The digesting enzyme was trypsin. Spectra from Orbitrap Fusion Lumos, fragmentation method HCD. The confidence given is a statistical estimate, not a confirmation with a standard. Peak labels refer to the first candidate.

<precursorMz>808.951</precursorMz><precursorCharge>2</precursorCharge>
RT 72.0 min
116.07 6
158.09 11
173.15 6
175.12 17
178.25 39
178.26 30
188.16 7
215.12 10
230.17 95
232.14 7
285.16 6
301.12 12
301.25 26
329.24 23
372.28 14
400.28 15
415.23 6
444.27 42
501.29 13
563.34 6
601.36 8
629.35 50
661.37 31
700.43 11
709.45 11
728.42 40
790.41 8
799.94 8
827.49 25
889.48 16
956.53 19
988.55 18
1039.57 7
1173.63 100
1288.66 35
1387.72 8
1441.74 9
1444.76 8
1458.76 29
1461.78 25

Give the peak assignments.
- 175.12: y1
- 232.14: y2
- 661.37: y6
- 790.41: y7
- 889.48: y8
- 988.55: y9
- 1173.63: y11
- 1288.66: y12
- 329.24: b1
- 444.27: b2
- 501.29: b3
- 629.35: b4
- 728.42: b5
- 827.49: b6
- 956.53: b7
- 158.09: y1-NH3
- 215.12: y2-NH3
- 415.23: y4-NH3
- 1039.57: b8-H2O
- 301.25: a1
- 601.36: a4
- 700.43: a5
- 799.94: prec-H2O²⁺
- 285.16: int. GQV
- 301.12: int. N(+0.98)GQ
- 230.17: tag ion

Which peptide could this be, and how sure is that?
1. (+229.16)-VN(+0.98)GQVVETQSLGR: 0.99